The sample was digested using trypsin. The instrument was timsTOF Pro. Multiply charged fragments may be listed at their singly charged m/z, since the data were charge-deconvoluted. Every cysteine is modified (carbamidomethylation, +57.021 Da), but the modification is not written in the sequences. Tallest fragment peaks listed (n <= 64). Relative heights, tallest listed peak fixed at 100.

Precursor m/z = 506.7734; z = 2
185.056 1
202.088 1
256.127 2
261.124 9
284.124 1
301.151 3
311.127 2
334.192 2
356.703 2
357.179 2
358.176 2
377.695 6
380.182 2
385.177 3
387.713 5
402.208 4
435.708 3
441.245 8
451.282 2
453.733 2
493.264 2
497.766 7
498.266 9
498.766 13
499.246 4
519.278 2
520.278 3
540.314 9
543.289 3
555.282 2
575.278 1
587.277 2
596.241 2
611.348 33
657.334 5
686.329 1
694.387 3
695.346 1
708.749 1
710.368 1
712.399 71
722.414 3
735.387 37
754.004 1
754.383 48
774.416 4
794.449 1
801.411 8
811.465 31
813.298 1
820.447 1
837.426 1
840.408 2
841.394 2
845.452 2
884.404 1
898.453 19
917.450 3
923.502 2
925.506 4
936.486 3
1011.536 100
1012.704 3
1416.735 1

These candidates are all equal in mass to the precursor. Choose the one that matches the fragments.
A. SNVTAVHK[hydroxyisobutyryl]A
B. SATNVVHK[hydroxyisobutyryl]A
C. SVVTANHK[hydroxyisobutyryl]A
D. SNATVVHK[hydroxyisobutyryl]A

(A)

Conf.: strong
Fragment matches: {"185.056": "b(2)-NH3", "284.124": "b(3)-NH3", "301.151": "b(3)", "356.703": "y(6)++", "385.177": "b(4)-NH3", "441.245": "y(3)", "453.733": "b(8)-NH3++", "497.766": "p-H2O++", "498.266": "p-NH3++", "540.314": "y(4)", "555.282": "b(6)-NH3", "611.348": "y(5)", "694.387": "y(6)-H2O", "712.399": "y(6)", "794.449": "y(7)-NH3", "811.465": "y(7)", "923.502": "b(8)", "925.506": "y(8)"}